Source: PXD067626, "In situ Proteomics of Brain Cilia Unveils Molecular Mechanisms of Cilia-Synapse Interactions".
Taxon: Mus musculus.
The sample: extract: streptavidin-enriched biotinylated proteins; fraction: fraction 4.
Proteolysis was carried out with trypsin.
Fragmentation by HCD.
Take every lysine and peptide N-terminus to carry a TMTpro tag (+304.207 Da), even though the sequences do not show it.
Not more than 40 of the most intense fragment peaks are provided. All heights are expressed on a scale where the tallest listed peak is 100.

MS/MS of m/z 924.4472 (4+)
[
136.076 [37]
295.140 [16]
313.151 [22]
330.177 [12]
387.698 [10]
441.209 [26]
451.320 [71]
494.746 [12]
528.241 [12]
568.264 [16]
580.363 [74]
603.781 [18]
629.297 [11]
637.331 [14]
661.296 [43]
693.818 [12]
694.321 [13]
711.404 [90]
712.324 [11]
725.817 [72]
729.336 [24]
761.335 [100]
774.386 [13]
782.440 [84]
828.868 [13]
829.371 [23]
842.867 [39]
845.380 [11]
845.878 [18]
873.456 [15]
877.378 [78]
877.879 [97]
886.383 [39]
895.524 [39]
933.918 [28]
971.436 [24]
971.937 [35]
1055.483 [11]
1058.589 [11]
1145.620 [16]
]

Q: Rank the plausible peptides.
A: NSMHVDM[+15.9949]ADEAYSIGPAPSQQSYLAMEK
Match probability: 0.99

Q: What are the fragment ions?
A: 136.076 immonium Y | 295.140 PSQ-H2O internal | 313.151 PSQ internal | 387.698 b4++ | 441.209 PSQQ internal | 451.320 y1 | 494.746 b6++ | 528.241 PSQQS internal | 568.264 b7++ | 580.363 y2 | 603.781 b8++ | 637.331 b3 | 661.296 b9++ | 711.404 y3 | 725.817 b10++ | 761.335 b11++ | 774.386 b4 | 782.440 y4 | 842.867 b12++ | 873.456 b5 | 877.378 b13-H2O++ | 877.879 b13-H2O++ M+1 | 886.383 b13++ | 895.524 y5 | 933.918 b14-H2O++ | 971.436 b15++ | 971.937 b15++ M+1 | 1055.483 b17++ | 1058.589 y6 | 1145.620 y7